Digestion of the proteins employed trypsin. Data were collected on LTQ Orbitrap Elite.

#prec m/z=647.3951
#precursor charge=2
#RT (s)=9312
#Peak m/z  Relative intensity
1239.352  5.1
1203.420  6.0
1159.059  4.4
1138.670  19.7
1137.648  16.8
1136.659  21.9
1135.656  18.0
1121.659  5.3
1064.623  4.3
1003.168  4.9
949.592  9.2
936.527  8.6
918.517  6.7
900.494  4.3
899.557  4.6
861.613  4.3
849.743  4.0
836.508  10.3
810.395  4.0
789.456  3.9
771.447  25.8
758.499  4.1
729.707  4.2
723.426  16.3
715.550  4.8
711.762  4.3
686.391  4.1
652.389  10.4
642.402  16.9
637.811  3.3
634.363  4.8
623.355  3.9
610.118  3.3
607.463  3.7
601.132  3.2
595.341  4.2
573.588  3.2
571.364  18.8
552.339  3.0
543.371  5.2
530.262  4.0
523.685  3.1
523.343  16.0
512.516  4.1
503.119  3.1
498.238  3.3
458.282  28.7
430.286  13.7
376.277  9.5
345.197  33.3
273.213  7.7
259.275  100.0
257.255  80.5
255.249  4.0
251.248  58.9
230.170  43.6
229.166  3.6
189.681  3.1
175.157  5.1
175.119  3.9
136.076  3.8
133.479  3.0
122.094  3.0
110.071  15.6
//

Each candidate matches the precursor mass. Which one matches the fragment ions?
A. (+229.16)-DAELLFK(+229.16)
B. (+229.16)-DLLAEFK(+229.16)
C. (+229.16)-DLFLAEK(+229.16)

B: (+229.16)-DLLAEFK(+229.16).

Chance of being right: 0.99
Labelled peaks:
376.277  y(1)+
523.343  y(2)+
652.389  y(3)+
723.426  y(4)+
836.508  y(5)+
949.592  y(6)+
345.197  b(1)+
458.282  b(2)+
571.364  b(3)+
642.402  b(4)+
771.447  b(5)+
918.517  b(6)+
900.494  b(6)-H2O+
430.286  a(2)+
543.371  a(3)+
230.170  intact tag